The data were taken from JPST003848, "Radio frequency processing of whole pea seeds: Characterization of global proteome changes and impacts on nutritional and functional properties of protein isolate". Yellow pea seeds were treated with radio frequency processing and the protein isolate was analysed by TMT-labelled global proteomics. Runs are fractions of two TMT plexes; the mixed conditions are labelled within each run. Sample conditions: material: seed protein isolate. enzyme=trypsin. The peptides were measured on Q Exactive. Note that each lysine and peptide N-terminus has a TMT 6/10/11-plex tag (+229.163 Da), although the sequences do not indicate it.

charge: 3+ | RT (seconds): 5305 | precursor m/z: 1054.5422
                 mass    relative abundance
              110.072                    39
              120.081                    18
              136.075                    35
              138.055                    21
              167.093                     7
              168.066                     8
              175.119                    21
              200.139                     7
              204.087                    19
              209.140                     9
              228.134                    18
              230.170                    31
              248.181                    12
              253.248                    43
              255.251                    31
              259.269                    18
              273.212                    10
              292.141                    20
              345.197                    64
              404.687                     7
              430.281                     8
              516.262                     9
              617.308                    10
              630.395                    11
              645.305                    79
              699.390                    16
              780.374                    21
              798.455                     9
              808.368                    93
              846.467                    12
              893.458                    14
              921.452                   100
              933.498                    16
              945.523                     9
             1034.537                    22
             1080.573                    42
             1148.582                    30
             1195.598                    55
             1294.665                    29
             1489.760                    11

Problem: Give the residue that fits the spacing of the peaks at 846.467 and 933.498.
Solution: The distance between the peaks is 87.031, which fits the residue mass of serine (S), 87.032.

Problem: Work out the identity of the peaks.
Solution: 175.119 -> y1 | 430.281 -> y4 | 630.395 -> y6 | 846.467 -> y8 | 933.498 -> y9 | 1080.573 -> y10 | 1195.598 -> y11 | 1294.665 -> y12 | 345.197 -> b1 | 516.262 -> b3 | 645.305 -> b4 | 808.368 -> b5 | 921.452 -> b6 | 1034.537 -> b7 | 1148.582 -> b8 | 617.308 -> a4 | 780.374 -> a5 | 893.458 -> a6 | 200.139 -> int(IN-CO) | 228.134 -> int(IN) | 292.141 -> int(PGH) | 110.072 -> immonium H | 120.081 -> immonium F | 136.075 -> immonium Y | 230.170 -> cleaved tag

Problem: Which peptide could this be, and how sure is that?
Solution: N(deam)GNEYLINLIDSPGHVDFSSEVTAALR - high

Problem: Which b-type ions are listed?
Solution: b1, b3, b4, b5, b6, b7 and b8.

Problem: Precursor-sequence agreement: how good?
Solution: The calculated m/z is 1054.5366, so the error is +5.3 ppm.

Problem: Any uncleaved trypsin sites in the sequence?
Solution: Missed cleavages: none.

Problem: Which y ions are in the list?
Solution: y1, y4, y6, y8, y9, y10, y11 and y12.